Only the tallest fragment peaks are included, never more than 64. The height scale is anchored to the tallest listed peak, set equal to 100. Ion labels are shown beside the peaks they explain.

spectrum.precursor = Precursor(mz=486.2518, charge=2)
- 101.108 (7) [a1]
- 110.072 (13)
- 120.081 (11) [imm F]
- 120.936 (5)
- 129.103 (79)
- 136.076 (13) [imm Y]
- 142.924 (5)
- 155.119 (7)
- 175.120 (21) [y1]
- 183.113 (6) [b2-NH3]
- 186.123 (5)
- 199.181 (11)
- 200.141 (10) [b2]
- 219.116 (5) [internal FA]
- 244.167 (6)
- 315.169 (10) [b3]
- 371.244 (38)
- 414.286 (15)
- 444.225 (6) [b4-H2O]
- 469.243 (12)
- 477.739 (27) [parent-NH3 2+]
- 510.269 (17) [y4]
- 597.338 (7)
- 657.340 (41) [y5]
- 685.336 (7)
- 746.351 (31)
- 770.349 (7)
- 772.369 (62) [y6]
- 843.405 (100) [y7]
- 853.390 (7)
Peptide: KADFATYR
ID confidence: 99%
Mods: none
Mass error: +1.9 ppm
Explained intensity: 57%
Protein: HlyD family secretion protein (SAMN02745219_02155, A0A1M6HZN2)
Neutral mass: 970.489 Da
Order not fixed by the main ion series: A5-Y7

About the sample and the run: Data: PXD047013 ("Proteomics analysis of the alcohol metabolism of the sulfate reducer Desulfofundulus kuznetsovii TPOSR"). Material from Desulfofundulus sp. TPOSR was analysed. enzyme=trypsin. Instrument = Orbitrap Exploris 480; fragmentation = HCD.